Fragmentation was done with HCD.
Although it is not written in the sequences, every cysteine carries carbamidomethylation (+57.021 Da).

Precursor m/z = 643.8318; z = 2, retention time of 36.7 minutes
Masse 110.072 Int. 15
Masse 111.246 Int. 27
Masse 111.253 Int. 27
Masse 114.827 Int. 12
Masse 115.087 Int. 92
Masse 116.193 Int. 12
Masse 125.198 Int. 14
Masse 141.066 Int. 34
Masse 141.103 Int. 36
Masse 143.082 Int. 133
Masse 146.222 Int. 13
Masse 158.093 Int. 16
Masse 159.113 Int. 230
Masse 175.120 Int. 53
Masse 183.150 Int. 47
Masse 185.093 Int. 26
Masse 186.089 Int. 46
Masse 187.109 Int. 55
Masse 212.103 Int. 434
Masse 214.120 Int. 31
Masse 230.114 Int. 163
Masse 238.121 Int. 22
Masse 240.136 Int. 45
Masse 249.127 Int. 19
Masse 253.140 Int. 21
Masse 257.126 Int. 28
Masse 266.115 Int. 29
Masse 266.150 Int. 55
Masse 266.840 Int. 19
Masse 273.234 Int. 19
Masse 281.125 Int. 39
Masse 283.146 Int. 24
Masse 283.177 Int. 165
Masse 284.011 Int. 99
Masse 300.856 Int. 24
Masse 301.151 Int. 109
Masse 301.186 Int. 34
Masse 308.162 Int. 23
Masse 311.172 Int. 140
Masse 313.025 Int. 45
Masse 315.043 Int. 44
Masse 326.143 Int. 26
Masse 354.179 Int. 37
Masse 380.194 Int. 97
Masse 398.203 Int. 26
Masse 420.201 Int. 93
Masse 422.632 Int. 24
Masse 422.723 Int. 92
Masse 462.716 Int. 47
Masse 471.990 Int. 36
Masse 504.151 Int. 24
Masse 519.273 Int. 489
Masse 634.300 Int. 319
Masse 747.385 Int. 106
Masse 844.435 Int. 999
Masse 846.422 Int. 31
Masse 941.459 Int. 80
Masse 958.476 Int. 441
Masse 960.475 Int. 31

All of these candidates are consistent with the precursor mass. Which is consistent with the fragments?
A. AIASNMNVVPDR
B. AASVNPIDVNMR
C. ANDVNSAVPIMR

The peptide is AASVNPIDVNMR (B).

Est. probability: 99%
Marked peaks: 175.120 [y1]; 420.201 [y3]; 519.273 [y4]; 634.300 [y5]; 747.385 [y6]; 844.435 [y7]; 422.723 [y7^2]; 958.476 [y8]; 143.082 [b2]; 230.114 [b3]; 158.093 [y1-NH3]; 941.459 [y8-NH3]; 212.103 [b3-H2O]; 311.172 [b4-H2O]; 115.087 [a2]; 159.113 [SV-CO internal]; 187.109 [SV internal]; 214.120 [VN internal]; 301.151 [SVN internal]; 398.203 [SVNP internal]